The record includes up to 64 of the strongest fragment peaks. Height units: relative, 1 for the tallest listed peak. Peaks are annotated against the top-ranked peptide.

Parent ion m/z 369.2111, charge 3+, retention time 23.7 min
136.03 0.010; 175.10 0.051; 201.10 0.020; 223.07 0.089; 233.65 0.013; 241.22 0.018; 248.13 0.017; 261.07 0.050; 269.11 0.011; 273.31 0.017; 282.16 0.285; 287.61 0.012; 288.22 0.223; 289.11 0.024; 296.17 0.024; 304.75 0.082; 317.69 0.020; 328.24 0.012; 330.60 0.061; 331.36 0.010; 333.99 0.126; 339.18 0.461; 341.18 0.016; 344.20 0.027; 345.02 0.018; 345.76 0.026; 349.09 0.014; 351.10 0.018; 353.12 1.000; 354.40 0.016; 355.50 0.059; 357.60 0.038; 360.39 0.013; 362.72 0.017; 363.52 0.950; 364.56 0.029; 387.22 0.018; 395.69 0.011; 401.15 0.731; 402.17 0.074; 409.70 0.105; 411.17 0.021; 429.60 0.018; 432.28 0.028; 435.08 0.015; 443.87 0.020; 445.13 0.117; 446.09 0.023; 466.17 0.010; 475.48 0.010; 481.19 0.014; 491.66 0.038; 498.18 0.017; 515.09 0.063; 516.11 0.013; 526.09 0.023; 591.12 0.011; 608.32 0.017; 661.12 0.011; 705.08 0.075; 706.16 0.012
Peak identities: 175.10 y1 +R, 288.22 y2 +I, 223.07 y3^2 +R, 296.17 y4^2 +F, 353.12 y5^2 +L, 515.09 b4, 261.07 a2, 409.70 b6^2 or y6^2, 363.52 precursor-H2O^3, 516.11 b4 isotope
Candidate: [Acetyl]-MDILFRIR [98%]
Molecular formula: C50H84N14O12S; Monoisotopic mass: 1104.6114 Da; Precursor error: +0.1 ppm; Bonds covered: 5 of 7; Taxon: Mus musculus

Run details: Organism(s): Mus musculus. Proteins were proteolysed with trypsin. Fragmentation mode: CID. Low-resolution MS/MS; allow 0.5 m/z on fragment masses.